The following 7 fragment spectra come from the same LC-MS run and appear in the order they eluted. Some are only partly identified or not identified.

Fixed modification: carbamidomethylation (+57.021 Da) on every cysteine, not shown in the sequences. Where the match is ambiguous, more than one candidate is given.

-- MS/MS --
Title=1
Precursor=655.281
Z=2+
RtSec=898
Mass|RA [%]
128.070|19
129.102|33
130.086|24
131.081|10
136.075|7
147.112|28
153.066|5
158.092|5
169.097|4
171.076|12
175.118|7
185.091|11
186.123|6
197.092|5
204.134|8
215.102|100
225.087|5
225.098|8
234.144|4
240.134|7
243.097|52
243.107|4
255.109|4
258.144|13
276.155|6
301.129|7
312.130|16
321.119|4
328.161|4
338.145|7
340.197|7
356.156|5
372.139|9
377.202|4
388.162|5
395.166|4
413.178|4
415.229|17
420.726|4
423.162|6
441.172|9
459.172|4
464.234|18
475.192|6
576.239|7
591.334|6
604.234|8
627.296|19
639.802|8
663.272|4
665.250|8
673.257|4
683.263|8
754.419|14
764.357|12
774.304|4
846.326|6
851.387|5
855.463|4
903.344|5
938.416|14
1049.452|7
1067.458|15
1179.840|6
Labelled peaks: y1-H2O (129.102); y1-NH3 (130.086); Y immonium (136.075); y1 (147.112); a2 (215.102); b2-H2O (225.087); internal-SH (225.098); b2 (243.097); y2-H2O (258.144); y2 (276.155); internal-HY (301.129); internal-SSH (312.130); b3 (372.139); y3 (377.202); internal-SHY (388.162); internal-ESSH (441.172); b4 (459.172); y4 (464.234); internal-SSHY (475.192); y5 (627.296); b6-H2O (665.250); b6 (683.263); y6 (764.357); b7 (846.326); y7 (851.387); y8 (938.416); y9-H2O (1049.452); y9 (1067.458)
Likeliest peptide: [+26.0157]-SEESSHYSTEK (prob. 85%)
Calculated monoisotopic mass: 1308.5470 Da; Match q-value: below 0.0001; From protein: Double-stranded RNA-specific adenosine deaminase (ADAR, P55265); Location: 581-591

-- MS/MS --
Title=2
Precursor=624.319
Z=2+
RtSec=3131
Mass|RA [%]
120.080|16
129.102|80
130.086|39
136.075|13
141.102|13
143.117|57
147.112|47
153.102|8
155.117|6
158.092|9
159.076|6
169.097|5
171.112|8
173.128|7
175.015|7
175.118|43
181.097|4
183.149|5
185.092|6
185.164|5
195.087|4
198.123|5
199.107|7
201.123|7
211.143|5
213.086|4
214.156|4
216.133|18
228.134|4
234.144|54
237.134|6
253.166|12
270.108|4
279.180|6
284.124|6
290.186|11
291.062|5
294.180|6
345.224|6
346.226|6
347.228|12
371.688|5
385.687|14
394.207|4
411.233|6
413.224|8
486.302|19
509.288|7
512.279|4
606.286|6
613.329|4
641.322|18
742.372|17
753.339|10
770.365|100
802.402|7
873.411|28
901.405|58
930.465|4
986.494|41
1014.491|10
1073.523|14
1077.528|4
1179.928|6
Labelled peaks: y1-H2O (129.102); y1-NH3 (130.086); y1 (147.112); internal-LS-CO (173.128); internal-LS (201.123); y2-H2O (216.133); y2 (234.144); b2-NH3 (279.180); y3 (347.228); b6^2+ (385.687); b3-NH3 (394.207); b3 (411.233); b4 (512.279); a5 (613.329); b5 (641.322); a6 (742.372); b6-NH3 (753.339); b6 (770.365); a7 (873.411); b7 (901.405); a8 (986.494); b8 (1014.491)
Likeliest peptide: [+26.0157]-LRDTEEMLSK (prob. 85%)
Calculated monoisotopic mass: 1246.6227 Da; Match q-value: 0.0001; From protein: Charged multivesicular body protein 4b (CHMP4B, Q9H444); Location: 29-38

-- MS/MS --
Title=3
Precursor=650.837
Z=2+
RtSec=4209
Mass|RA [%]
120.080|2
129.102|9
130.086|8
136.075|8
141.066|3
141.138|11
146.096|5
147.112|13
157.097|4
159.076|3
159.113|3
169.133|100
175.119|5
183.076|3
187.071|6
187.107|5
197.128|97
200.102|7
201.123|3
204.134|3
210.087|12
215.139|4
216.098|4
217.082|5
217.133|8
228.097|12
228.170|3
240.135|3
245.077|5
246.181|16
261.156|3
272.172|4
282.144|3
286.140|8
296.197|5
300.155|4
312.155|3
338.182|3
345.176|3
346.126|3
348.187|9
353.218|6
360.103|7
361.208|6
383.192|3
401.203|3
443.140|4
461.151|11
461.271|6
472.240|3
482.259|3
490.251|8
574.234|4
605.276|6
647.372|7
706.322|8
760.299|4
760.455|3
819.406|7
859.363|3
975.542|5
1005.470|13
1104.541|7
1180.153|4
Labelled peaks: y1-H2O (129.102); y1-NH3 (130.086); y1 (147.112); internal-VG (157.097); internal-GE-CO (159.076); a2 (169.133); internal-GE (187.071); b2 (197.128); internal-LT (215.139); internal-TD (217.082); y2-H2O (228.170); internal-DE (245.077); y2 (246.181); internal-GEL-H2O (282.144); internal-VGE (286.140); b3 (296.197); internal-GEL (300.155); internal-TDE (346.126); b4 (353.218); internal-DED (360.103); y3 (361.208); y7-H2O^2+ (401.203); internal-TDED (461.151); y4-H2O (472.240); b5 (482.259); y4 (490.251); y5 (605.276); y6 (706.322); y7 (819.406); y9 (1005.470); y10 (1104.541)
Likeliest peptide: [+26.0157]-VAVGELTDEDVK (prob. 85%)
Calculated monoisotopic mass: 1299.6558 Da; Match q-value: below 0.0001; From protein: DNA replication licensing factor MCM2 (MCM2, P49736); Location: 451-462

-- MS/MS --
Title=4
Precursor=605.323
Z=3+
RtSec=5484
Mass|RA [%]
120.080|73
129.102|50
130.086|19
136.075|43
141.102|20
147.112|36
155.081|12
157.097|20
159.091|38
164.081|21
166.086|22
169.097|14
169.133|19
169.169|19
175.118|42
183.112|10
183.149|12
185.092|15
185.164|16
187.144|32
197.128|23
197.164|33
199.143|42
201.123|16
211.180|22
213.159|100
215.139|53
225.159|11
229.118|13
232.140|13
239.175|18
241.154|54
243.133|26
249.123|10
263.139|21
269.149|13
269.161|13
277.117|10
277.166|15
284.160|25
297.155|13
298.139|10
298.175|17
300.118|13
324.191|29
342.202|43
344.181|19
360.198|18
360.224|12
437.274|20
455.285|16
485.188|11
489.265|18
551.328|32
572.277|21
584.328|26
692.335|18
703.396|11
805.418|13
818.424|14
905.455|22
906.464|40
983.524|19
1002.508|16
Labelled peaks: y1-H2O (129.102); y1-NH3 (130.086); y1 (147.112); a2 (213.159); b2 (241.154); internal-PSD (300.118); b3-H2O (324.191); b3 (342.202); internal-TLE (344.181); y3 (360.224); b4-H2O (437.274); b4 (455.285); y4 (489.265); b5 (584.328); y6 (703.396); y7 (818.424); y8 (905.455); y9 (1002.508)
Likeliest peptide: [+26.0157]-TITLEVEPSDTIENVK (prob. 85%)
Calculated monoisotopic mass: 1812.9357 Da; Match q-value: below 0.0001

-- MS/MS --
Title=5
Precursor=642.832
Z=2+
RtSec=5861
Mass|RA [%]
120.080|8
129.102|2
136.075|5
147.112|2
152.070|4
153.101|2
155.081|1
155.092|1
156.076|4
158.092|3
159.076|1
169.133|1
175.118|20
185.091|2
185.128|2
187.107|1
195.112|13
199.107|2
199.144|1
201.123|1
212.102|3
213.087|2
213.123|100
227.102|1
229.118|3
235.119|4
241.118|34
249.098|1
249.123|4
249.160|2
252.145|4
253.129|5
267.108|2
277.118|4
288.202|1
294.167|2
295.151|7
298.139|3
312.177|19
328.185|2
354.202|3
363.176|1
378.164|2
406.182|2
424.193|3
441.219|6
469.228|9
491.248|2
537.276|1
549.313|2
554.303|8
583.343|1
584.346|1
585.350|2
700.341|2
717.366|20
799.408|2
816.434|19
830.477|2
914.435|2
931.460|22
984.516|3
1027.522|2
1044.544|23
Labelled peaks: Y immonium (136.075); y1-NH3 (158.092); y1 (175.118); internal-LD-CO (201.123); a2 (213.123); internal-LD (229.118); b2 (241.118); internal-EH-H2O (249.098); internal-EH (267.108); y2-H2O (294.167); y2-NH3 (295.151); y2 (312.177); internal-VLD (328.185); b3 (354.202); internal-DVY (378.164); y3-NH3 (424.193); y3 (441.219); b4 (469.228); internal-LDVY (491.248); y4-NH3 (537.276); y4 (554.303); y5-NH3 (700.341); y5 (717.366); y6-NH3 (799.408); y6 (816.434); y7-NH3 (914.435); y7 (931.460); y8-NH3 (1027.522); y8 (1044.544)
Likeliest peptide: [+26.0157]-DVLDVYIEHR (prob. 90%)
Calculated monoisotopic mass: 1283.6510 Da; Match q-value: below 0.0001; From protein: DNA replication licensing factor MCM7 (MCM7, P33993); Location: 97-106

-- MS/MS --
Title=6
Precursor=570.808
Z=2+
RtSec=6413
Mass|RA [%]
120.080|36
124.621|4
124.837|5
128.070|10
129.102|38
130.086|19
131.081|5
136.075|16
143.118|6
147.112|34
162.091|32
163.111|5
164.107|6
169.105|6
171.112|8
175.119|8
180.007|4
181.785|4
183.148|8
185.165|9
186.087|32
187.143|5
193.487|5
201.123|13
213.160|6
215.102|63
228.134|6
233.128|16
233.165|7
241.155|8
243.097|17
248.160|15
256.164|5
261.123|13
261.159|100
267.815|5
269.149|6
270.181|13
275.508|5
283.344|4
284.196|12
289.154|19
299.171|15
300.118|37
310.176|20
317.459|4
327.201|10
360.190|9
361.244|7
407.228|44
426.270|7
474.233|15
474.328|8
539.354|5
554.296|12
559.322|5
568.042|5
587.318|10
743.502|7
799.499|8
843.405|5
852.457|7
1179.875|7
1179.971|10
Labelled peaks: F immonium (120.080); y1-H2O (129.102); y1-NH3 (130.086); Y immonium (136.075); internal-VA-CO (143.118); y1 (147.112); a1 (162.091); internal-VA (171.112); internal-AN (186.087); internal-NI (228.134); internal-PY-CO (233.128); internal-PY (261.123); a2 (261.159); b2 (289.154); internal-ANI (299.171); y2 (310.176); b3 (360.190); y3 (407.228); b4 (474.233); y4 (554.296); a5 (559.322); b5 (587.318); y7 (852.457)
Likeliest peptide: [+26.0157]-YVANIFPYK (prob. 75%) / [+26.0157]-YVANLFPYK (prob. 15%)
I/L variants: identical fragment masses.

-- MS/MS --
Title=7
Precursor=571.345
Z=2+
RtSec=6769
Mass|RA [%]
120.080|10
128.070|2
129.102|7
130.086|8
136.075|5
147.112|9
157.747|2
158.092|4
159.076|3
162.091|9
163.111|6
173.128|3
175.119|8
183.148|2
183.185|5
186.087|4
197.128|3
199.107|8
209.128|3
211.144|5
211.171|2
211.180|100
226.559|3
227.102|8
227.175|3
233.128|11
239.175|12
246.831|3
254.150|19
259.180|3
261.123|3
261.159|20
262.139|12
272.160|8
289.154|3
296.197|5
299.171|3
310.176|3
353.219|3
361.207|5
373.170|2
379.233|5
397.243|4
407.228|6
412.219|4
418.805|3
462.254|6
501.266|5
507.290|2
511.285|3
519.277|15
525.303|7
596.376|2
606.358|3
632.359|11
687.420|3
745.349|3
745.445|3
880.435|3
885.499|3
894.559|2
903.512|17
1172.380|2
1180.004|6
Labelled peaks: y1-H2O (129.102); y1-NH3 (130.086); y1 (147.112); internal-GT (159.076); a2 (211.180); internal-LL (227.175); b2 (239.175); internal-IGT-H2O (254.150); y2 (262.139); internal-IGT (272.160); b3 (296.197); y3 (361.207); internal-GTVD (373.170); b4-H2O (379.233); b4 (397.243); y4 (462.254); y5-H2O (501.266); y5 (519.277); y6 (632.359); y7 (745.445); y9-H2O (885.499); y9 (903.512)
Likeliest peptide: [+26.0157]-VIGTLLGTVDK (prob. 85%)
Calculated monoisotopic mass: 1140.6754 Da; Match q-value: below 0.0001; From protein: Eukaryotic translation initiation factor 3 subunit F (EIF3F, O00303); Location: 116-126

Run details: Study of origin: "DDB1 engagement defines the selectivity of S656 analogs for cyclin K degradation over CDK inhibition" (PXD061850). The sample was prepared from Homo sapiens. The study characterises S656, a molecular glue degrader that drives CRL4-dependent degradation of cyclin K, found in a phenotypic screen of primary acute myeloid leukemia specimens. Whole-proteome mass spectrometry compared OCI-AML5 cells treated for 5 hours with 8 µM S656 or DMSO vehicle in biological triplicate. Sample details: strain: OCI-AML5; material: cells. Proteolysis was carried out with trypsin. Instrument used: Q Exactive HF. Fragmentation used: HCD.